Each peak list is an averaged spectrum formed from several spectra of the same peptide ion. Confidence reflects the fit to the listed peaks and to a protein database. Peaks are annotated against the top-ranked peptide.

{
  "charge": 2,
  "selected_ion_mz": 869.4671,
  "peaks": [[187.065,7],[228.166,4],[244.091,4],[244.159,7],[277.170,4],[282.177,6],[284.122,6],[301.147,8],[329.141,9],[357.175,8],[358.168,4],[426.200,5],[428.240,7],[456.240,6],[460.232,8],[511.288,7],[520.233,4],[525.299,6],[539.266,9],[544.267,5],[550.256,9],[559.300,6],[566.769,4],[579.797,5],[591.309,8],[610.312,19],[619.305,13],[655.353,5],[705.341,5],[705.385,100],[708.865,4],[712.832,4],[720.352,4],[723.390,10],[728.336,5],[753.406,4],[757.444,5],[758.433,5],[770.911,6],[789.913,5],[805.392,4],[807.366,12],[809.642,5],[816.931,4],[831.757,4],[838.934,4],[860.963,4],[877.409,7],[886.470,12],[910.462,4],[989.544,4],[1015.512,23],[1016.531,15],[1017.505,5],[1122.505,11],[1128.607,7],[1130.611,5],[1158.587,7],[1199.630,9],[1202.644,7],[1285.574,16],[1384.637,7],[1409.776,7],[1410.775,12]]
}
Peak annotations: y2 +PK (244.159) | y4 +DT (460.232) | y5 +V (559.300) | y7 +VV (757.444) | y8 +E (886.470) | y9 +E (1015.512) | y10 +I (1128.607) | y11 +A (1199.630) | y13 +PL (1409.776) | y13++ (705.385) | b4 (329.141) | b5 +P (426.200) | b6 +L (539.266) | b7 +A (610.312) | b8 +I (723.390) | y11-H2O++ (591.309) | y15-NH3++ (789.913) | a4 (301.147) | int. GE (187.065) | int. PLA (282.177) | int. GEP (284.122) | y9 isotope (1016.531)
Best match: AAGEPLAIEEVVVDTPK
Est. probability: 99%
PTMs: none
Elemental formula: C77H128N18O27
Intensity explained: 53%
Bond coverage: 10 of 16

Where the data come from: The sample originates from Zea mays. Fragmented by CID.